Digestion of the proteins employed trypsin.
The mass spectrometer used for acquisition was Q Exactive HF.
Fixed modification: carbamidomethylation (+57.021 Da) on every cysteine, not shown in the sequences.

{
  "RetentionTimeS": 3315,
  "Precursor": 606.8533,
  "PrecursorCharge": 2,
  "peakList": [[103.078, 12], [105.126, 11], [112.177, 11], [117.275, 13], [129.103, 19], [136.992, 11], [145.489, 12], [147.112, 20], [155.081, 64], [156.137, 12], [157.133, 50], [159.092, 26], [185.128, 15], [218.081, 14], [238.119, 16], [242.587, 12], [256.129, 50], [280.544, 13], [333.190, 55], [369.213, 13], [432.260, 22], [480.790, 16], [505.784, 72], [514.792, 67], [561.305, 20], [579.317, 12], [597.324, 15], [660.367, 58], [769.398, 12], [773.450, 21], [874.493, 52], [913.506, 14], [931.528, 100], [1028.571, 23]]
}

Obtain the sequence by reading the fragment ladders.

Taking the precursor at m/z 606.8533 with its charge of 2+, we get a neutral mass of 1211.692 Da.

y series from the C-terminal end, starting value H2O + H+ (19.018):
y1 147.112: +128.094 = K
y2 333.190: +186.078 = W
y3 432.260: +99.070 = V
y4 561.305: +129.045 = E
y5 660.367: +99.062 = V
y6 773.450: +113.083 = L/I
y7 874.493: +101.043 = T
y8 931.528: +57.035 = G
y9 1028.571: +97.043 = P
How far from the last y ion to MH+? 184.13 = a gap that fits A + L/I (order open)

These singly charged ions give only part of the sequence: <gap 184.13>PGTLVEVWK. L is written for L/I.

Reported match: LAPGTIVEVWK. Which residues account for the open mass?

Gap 184.13 -> LA (184.121)
The whole peptide comes to 1211.691 Da, against 1211.692 measured.

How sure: 99%
Peak annotations: 129.103 y(1)-H2O | 147.112 y(1) | 155.081 int(PG) | 157.133 a(2) | 159.092 imm(W) | 185.128 b(2) | 238.119 int(PGT-H2O) | 256.129 int(PGT) | 333.190 y(2) | 369.213 int(PGTI) | 432.260 y(3) | 505.784 y(9)-H2O(2+) | 514.792 y(9)(2+) | 561.305 y(4) | 597.324 int(PGTIVE) | 660.367 y(5) | 773.450 y(6) | 874.493 y(7) | 913.506 y(8)-H2O | 931.528 y(8) | 1028.571 y(9)